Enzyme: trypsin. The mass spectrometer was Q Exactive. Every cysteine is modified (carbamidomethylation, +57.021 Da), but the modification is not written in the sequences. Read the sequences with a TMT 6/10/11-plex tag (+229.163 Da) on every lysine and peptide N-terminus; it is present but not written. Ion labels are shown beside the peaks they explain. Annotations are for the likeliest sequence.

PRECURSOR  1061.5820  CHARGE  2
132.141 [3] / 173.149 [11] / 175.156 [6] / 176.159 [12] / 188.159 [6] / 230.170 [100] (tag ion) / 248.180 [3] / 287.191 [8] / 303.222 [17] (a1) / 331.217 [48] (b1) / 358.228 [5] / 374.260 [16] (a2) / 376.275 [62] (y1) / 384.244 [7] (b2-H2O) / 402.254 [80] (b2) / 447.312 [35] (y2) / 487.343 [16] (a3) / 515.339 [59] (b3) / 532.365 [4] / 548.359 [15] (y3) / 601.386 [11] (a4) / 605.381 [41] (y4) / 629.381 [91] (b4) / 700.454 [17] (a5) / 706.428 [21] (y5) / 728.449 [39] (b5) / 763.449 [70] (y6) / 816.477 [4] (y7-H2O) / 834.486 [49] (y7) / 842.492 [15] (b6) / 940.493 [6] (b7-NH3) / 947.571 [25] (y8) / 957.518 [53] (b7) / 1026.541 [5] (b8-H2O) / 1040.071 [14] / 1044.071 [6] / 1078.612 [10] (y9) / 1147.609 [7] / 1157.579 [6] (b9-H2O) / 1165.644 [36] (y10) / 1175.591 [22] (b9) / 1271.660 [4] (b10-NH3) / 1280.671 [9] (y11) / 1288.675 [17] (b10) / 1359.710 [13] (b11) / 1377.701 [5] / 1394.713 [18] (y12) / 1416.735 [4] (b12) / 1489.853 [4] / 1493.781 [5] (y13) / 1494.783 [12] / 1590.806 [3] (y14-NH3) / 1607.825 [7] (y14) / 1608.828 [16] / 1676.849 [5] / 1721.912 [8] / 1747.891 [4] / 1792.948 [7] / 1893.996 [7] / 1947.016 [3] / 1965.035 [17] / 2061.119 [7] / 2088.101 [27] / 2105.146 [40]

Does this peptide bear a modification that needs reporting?
Negative.

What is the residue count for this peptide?
The peptide is 17 residues long.

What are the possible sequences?
TALNVNDSMLAGTGTAK (confidence 99%)

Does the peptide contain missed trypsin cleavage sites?
Zero missed sites.

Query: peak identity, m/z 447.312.
At m/z 447.312: y2, corresponding to the last 2 residues (AK), charge 1+.